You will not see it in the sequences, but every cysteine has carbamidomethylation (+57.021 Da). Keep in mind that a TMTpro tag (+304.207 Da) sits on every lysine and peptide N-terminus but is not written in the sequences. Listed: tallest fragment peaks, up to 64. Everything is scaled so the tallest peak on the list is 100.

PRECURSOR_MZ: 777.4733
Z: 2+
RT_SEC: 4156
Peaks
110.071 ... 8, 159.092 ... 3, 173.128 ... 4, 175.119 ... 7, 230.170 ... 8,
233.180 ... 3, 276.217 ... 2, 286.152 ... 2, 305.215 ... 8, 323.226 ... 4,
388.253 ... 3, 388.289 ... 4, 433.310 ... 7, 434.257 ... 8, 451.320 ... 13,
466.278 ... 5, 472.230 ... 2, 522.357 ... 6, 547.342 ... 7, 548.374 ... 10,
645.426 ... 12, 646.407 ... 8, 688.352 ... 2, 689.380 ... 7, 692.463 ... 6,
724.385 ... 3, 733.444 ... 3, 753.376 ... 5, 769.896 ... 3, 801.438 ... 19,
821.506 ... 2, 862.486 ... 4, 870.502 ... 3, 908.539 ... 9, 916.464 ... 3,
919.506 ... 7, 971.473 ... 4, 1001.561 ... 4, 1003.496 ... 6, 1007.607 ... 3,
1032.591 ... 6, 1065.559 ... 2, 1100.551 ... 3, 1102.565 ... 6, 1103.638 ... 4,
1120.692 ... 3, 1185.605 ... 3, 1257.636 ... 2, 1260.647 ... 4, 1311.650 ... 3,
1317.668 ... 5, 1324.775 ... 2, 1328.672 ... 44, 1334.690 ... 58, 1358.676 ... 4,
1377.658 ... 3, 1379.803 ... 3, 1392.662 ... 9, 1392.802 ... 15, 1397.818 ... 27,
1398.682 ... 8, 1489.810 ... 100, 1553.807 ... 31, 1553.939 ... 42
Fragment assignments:
451.320 y1
522.357 y2
692.463 y4
821.506 y5
908.539 y6
1007.607 y7
1120.692 y8
434.257 b1
547.342 b2
646.407 b3
733.444 b4
862.486 b5
919.506 b6
1032.591 b7
1103.638 b8
433.310 y1-H2O
1553.939 parent
305.215 cleaved tag
Hits:
- ELVSEGIAK 90%
PTMs: only the fixed ones
Intensity explained: 24%
Bond coverage: 8 of 8
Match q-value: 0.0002
Neutral mass: 1552.932 Da
Order not fixed by the main ion series: none
Likely also present: M(+15.99)VSDIAGAWQR/2 at m/z 777.41, with y1 175.119, y6 688.352, b4 753.376, y7 801.438, y8 916.464, y9 1003.496, b8 1065.559, y10 1102.565

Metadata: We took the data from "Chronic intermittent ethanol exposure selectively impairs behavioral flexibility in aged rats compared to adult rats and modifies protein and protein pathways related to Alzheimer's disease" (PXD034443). The biological material was derived from Rattus norvegicus. Sample conditions: material: hippocampus; time: young adult (8 weeks old at start); tmt mix: ethanol gavage and water gavage rats; fraction: 3. Protein digestion was performed with trypsin. For these measurements the instrument was Q Exactive HF.